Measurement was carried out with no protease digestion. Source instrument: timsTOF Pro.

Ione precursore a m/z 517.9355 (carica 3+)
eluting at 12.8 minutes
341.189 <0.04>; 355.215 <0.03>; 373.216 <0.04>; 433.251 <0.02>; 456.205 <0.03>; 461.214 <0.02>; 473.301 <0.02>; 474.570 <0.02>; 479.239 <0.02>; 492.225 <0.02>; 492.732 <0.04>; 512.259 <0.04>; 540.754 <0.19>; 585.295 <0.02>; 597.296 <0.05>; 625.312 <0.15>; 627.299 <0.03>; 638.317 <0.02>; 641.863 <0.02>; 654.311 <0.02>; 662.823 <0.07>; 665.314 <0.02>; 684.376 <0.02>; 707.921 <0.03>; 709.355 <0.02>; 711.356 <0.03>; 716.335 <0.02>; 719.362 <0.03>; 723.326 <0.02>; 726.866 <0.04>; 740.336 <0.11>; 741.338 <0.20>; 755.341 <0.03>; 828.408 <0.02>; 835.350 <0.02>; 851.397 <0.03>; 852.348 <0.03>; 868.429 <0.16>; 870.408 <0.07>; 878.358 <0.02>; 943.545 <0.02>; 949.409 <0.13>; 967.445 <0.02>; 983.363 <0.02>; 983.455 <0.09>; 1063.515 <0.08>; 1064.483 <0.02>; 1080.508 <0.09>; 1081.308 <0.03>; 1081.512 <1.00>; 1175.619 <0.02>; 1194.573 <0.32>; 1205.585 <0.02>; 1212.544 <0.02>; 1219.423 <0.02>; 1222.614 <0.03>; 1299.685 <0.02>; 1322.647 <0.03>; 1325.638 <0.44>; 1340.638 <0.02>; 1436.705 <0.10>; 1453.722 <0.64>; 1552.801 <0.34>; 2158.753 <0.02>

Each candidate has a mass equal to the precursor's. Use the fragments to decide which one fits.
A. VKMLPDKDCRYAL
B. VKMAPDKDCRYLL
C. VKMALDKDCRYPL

A, which is VKMLPDKDCRYAL. The counts of b and y ions that match are 11 for A, 4 for B and 3 for C.

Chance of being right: 99%
Interpreted peaks:
456.205	PDKD internal
492.225	y_8^2
512.259	prec-17^3
540.754	y_9^2
585.295	b_10-17^2
597.296	y_10^2
625.312	y_5
654.311	y_11-17^2
662.823	y_11^2
684.376	b_6
723.326	y_6-17
726.866	y_12^2
740.336	y_6
851.397	y_7-17
868.429	y_7
983.455	y_8
1080.508	y_9